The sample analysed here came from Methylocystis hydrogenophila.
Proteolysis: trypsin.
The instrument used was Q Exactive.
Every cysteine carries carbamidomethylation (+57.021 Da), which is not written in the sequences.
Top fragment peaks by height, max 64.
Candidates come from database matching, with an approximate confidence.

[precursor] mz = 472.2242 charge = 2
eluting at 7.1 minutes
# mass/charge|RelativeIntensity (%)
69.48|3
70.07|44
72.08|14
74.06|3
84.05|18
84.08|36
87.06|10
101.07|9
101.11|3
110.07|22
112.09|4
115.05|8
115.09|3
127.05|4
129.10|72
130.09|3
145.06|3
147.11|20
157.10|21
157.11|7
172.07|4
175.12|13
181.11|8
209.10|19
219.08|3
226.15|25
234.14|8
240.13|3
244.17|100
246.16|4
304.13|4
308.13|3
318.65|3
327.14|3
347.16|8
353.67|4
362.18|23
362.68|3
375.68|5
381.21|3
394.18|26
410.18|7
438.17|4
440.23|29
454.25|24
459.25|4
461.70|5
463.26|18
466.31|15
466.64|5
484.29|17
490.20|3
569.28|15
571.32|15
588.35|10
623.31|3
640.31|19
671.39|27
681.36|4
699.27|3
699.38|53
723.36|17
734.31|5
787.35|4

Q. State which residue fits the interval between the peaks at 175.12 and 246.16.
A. Peak-to-peak difference 71.04; matches alanine (A), residue mass 71.04.

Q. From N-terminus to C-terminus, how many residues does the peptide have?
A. Number of residues: 9.

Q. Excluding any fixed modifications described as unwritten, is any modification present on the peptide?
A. Yes. Reportable: oxidation on M3.

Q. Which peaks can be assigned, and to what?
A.
  175.12 y1 +R
  246.16 y2 +A
  454.25 y4 +HA
  569.28 y5 +D
  640.31 y6 +A
  787.35 y7 +M[Oxidation]
  394.18 y7^2
  157.10 b2 +GV
  304.13 b3 +M[Oxidation]
  490.20 b5 +AD
  157.11 y1-H2O
  723.36 y7-CH4SO
  362.18 y7-CH4SO^2
  240.13 b3-CH4SO
  129.10 a2
  440.23 p-CH4SO^2
  72.08 immonium V
  110.07 immonium H
  112.09 immonium R-NH3

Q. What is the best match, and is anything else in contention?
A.
1) GVM[Oxidation]ADHAAR (99%)

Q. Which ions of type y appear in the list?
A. y1, y2, y4, y5, y6 and y7.

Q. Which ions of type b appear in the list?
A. b2, b3 and b5.

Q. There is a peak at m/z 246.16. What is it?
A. Ion y2 is the peak at m/z 246.16: the last 2 residues (AR), charge 1+.

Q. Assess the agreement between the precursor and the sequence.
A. m/z calculated: 472.2244. Resulting error: -0.3 ppm.